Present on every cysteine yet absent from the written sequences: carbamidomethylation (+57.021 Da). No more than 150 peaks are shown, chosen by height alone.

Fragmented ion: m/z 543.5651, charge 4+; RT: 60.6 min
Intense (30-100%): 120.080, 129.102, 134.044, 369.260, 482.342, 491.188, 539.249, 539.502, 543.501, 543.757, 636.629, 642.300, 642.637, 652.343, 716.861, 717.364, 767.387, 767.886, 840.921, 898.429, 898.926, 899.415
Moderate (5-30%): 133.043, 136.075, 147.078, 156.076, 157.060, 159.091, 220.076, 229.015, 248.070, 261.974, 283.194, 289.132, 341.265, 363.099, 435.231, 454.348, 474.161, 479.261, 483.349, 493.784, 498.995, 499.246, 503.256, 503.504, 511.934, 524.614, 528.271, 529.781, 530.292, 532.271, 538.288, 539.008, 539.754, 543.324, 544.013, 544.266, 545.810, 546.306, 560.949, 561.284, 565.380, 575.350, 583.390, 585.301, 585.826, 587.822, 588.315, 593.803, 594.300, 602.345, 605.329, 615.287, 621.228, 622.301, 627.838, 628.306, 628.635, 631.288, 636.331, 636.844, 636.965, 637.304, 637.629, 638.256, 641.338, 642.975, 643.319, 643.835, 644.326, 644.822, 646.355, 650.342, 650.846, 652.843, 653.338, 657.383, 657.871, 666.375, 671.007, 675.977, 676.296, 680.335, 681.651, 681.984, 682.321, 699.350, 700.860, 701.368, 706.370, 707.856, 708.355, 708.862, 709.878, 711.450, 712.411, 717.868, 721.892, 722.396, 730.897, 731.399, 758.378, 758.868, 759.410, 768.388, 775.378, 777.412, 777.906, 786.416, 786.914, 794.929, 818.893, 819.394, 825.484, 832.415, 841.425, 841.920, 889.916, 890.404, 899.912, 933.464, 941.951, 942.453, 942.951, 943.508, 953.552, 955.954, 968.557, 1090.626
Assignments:
  575.350 y5+
  712.411 y6+ +H
  825.484 y7+ +L
  953.552 y8+ +Q
  1090.626 y9+ +H
  545.810 y9++
  602.345 y10++ +L
  666.375 y11++ +Q
  730.897 y12++ +E
  794.929 y13++ +Q
  530.292 y13+++
  369.260 b3+ +RLV
  482.342 b4+ +L
  583.390 b5+ +T
  711.450 b6+ +Q
  968.557 b8+ +EQ
  657.383 y11-H2O++
  657.871 y11-NH3++
  721.892 y12-H2O++
  722.396 y12-NH3++
  786.416 y13-NH3++
  565.380 b5-H2O+
  283.194 b5-H2O++
  341.265 a3+
  454.348 a4+
  483.349 b4+ iso1
  731.399 y12++ iso1
  786.914 y13-NH3++ iso1
Top candidate: RLVLTQEQLHQLHSRLIS (prob. 0.99)
Chemical formula: C95H163N31O27; Mass error: -1.0 ppm; Share of listed intensity explained: 16%; Bond coverage: 11 of 17; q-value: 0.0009; From protein: Dynactin subunit 1 (DCTN1, Q14203); Location: 1261-1278; Species: Homo sapiens; Observed mass: 2170.231 Da; Termini: one end was not made by the enzyme; Residues whose order the peaks leave open: R1-V3, S14-S18

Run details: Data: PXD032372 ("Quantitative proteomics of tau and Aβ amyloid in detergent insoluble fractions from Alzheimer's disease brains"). The sample originates from Homo sapiens. Conditions of this sample: material: frontal cortex; clinical group: Alzheimer's disease. The proteins had been digested by Lys-N. Setup: Orbitrap Eclipse, HCD.